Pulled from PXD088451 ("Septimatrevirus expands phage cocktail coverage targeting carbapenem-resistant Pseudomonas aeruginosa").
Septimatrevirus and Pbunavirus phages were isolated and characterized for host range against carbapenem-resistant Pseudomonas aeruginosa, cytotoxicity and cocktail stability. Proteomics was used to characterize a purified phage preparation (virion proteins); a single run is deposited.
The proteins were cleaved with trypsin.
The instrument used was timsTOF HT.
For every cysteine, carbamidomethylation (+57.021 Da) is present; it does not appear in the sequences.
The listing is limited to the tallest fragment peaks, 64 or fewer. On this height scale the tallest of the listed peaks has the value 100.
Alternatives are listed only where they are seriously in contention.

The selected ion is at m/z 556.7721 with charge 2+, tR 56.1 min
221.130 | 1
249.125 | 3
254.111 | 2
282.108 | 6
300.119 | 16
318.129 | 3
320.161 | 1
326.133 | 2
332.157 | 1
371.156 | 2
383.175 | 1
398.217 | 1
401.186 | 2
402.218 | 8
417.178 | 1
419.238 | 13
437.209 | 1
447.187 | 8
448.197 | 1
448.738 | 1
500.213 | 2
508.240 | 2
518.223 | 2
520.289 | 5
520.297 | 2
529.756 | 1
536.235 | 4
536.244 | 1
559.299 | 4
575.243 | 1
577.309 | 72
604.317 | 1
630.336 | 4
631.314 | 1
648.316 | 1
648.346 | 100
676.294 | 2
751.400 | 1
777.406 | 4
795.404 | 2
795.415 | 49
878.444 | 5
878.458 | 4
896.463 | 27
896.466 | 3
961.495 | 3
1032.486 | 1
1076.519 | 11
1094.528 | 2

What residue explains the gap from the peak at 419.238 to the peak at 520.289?
The observed gap, 101.051, agrees with the residue mass of threonine (T), 101.048.

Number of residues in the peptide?
10 residues in total.

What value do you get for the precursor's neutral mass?
From (m/z − 1.00728) × 2 we get 1111.530 Da.

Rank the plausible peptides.
DTTFAGTPFR [confident, 99%]

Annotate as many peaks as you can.
- internal-TF-CO, 221.130
- internal-TF, 249.125
- b3-H2O, 300.119
- b3, 318.129
- internal-TFA, 320.161
- y3-NH3, 402.218
- y3, 419.238
- b4-H2O, 447.187
- y8(2+), 448.738
- a5, 508.240
- b5-H2O, 518.223
- y4, 520.289
- b5, 536.235
- y5-H2O, 559.299
- b6-H2O, 575.243
- y5, 577.309
- y6-H2O, 630.336
- y6-NH3, 631.314
- y6, 648.346
- b7-H2O, 676.294
- y7-H2O, 777.406
- y7, 795.415
- y8-H2O, 878.458
- y8, 896.463

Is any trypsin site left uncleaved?
None present.

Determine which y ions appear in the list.
y3, y4, y5, y6, y7 and y8.